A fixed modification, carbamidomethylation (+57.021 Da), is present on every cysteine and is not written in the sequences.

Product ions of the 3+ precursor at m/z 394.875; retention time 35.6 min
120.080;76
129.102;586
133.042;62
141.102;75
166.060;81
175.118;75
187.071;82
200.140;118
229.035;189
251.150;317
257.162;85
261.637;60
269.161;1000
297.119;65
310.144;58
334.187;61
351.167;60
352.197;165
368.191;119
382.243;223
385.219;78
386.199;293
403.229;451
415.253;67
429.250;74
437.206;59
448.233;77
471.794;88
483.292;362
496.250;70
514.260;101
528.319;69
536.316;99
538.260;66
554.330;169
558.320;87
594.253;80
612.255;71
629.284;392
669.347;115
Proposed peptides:
  KAGEQDATIHL (99%)
Elemental formula: C50H83N15O18
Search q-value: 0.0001
Organism: Homo sapiens
Neutral mass: 1181.603 Da
Stretches of unproven order: K1-A2, H10-L11
Labelled peaks: 269.161 -> y2 | 382.243 -> y3 | 483.292 -> y4 | 554.330 -> y5 | 669.347 -> y6 | 200.140 -> b2 | 257.162 -> b3 | 386.199 -> b4 | 514.260 -> b5 | 629.284 -> b6 | 251.150 -> y2-H2O | 536.316 -> y5-H2O | 120.080 -> b3-H2O++ | 368.191 -> b4-H2O | 496.250 -> b5-H2O | 612.255 -> b6-NH3 | 187.071 -> GE internal | 334.187 -> TIH-H2O internal | 352.197 -> TIH internal

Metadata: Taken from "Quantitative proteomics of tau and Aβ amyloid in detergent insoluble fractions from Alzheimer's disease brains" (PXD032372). The sample under study is from Homo sapiens. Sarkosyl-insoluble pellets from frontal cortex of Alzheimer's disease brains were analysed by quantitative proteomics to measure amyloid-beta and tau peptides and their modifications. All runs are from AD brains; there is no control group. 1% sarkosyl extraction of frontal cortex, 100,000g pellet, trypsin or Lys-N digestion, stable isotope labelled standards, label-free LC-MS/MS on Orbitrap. The sample: material: frontal cortex; clinical group: Alzheimer's disease. Peptides were produced with Lys-N as the protease. Acquired on Orbitrap Eclipse with HCD.